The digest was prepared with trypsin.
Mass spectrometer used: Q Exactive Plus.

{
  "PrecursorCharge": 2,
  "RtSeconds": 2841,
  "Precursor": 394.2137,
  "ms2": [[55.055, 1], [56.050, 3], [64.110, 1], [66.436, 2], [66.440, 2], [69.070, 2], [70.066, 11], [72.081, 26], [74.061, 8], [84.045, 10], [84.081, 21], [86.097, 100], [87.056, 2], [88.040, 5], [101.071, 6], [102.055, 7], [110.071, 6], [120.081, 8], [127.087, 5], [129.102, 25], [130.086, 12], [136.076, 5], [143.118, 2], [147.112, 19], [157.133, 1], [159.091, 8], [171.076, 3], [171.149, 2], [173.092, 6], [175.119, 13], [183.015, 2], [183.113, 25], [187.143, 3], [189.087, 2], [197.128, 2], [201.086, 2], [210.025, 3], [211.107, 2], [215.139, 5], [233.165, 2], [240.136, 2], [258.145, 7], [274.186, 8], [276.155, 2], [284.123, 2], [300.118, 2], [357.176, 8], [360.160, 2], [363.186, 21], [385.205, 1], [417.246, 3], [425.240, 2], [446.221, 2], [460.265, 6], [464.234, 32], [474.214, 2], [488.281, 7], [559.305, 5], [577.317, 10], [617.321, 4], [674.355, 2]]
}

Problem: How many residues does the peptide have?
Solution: The peptide has 7 residues.

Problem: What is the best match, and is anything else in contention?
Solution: (pyro)-QVLTSEK
Est. probability: 99%

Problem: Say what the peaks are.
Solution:
- 72.081: imm. V
- 74.061: imm. T
- 84.045: a1
- 84.081: imm. K-NH3
- 86.097: imm. L/I
- 101.071: imm. Q
- 102.055: imm. E
- 129.102: y1-H2O
- 130.086: y1-NH3
- 147.112: y1
- 171.076: int. TS-H2O
- 183.113: a2
- 187.143: int. LT-CO
- 189.087: int. TS
- 197.128: int. LT-H2O
- 211.107: b2
- 215.139: int. LT
- 258.145: y2-H2O
- 276.155: y2
- 363.186: y3
- 385.205: precursor-H2O++
- 425.240: b4
- 446.221: y4-H2O
- 464.234: y4
- 559.305: y5-H2O
- 577.317: y5

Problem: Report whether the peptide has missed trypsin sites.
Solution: No missed sites.

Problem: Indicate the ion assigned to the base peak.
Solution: m/z 86.097 is assigned as imm. L/I, that is, the immonium ion of leucine or isoleucine.

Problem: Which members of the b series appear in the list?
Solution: b2 and b4.

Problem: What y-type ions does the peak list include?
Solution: y1, y2, y3, y4 and y5.